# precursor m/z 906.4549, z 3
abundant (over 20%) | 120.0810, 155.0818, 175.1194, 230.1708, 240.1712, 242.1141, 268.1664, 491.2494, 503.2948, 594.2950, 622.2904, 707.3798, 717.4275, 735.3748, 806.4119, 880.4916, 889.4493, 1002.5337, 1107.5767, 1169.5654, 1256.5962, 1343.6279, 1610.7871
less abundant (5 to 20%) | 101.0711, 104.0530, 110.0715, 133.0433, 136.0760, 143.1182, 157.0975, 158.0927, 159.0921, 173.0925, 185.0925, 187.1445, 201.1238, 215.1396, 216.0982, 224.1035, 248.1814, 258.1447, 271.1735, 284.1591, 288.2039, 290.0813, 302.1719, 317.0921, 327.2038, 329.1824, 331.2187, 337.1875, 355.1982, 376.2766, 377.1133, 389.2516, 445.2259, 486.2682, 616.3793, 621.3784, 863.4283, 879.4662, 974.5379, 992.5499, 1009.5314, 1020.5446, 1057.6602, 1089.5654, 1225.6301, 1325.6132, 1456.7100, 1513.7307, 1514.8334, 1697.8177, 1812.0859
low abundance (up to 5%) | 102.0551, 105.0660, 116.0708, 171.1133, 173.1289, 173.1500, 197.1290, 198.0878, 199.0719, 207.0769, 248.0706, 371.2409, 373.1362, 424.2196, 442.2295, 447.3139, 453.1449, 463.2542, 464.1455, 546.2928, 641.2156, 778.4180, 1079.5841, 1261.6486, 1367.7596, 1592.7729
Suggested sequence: (+229.16)-TC(+57.02)MIATISPGISSC(+57.02)EYTLNTLR
Assignment confidence: 99%
Not ruled out: nothing close
Monoisotopic mass: 2716.3437 Da; Precursor mass error: -0.3 ppm; Share of listed intensity explained: 85%; Cleavages seen: 20 of 21; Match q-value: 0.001
Peak annotations:
  622.2904 b(3)
  735.3748 b(4)
  806.4119 b(5)
  155.0818 int(PG)
  889.4493 b(6)-H2O
  1343.6279 y(11)
  175.1194 y(1)
  230.1708 tag ion
  491.2494 b(2)
  1107.5767 b(8)
  242.1141 int(SPG)
  880.4916 y(7)
  1610.7871 y(14)
  707.3798 a(4)
  1256.5962 y(10)
  268.1664 int(PGI)
  1002.5337 b(7)-H2O
  717.4275 y(6)
  503.2948 y(4)
  594.2950 a(3)
  1169.5654 y(9)
  1009.5314 y(8)
  1020.5446 b(7)
  355.1982 int(ISPG)
  133.0433 C(cam) immonium
  616.3793 y(5)
  201.1238 int(IS)
  185.0925 int(SP)
  331.2187 b(1)
  389.2516 y(3)
  290.0813 int(C(+57.02)E)
  187.1445 int(TI-CO)
  136.0760 Y immonium
  1089.5654 b(8)-H2O
  1513.7307 y(13)
  288.2039 y(2)
  157.0975 int(SP-CO)
  104.0530 M immonium
  215.1396 int(TI)
  271.1735 y(2)-NH3
  143.1182 int(GI-CO)
  284.1591 int(TIS-H2O)
  1697.8177 y(15)
  302.1719 int(TIS)
  486.2682 y(4)-NH3
  258.1447 int(GIS)
  1325.6132 y(11)-H2O
  173.0925 int(AT)
  158.0927 y(1)-NH3
  216.0982 int(NT)
  1456.7100 y(12)
  224.1035 int(SPG-H2O)
  992.5499 a(7)
  377.1133 int(SC(+57.02)E)
  329.1824 int(TLN)
  1261.6486 b(10)
  248.0706 int(SC(+57.02))
  371.2409 y(3)-H2O
  442.2295 int(PGISS)
  778.4180 a(5)
  1592.7729 y(14)-H2O
  453.1449 int(C(+57.02)EY)
  197.1290 int(TI-H2O)
  464.1455 int(SSC(+57.02)E)
  171.1133 int(GI)
  102.0551 E immonium
  1079.5841 a(8)
  463.2542 a(2)
  198.0878 int(NT-H2O)
  173.1289 int(IS-CO)

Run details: The sample material stems from Homo sapiens. Conditions of this sample: strain: iPSC line with NKX2-1 GFP and SFTPC tdTomato reporters; material: iPSC-derived alveolar epithelial type 2 cells; genotype: doxycycline-inducible KRAS G12D in AAVS1; extract: whole proteome; tmt mix: doxycycline vs vehicle. Cleavage enzyme: trypsin. Mass spectrometer used: Q Exactive HF-X. Fragment peaks have been charge-reduced to 1+ wherever their charge could be determined.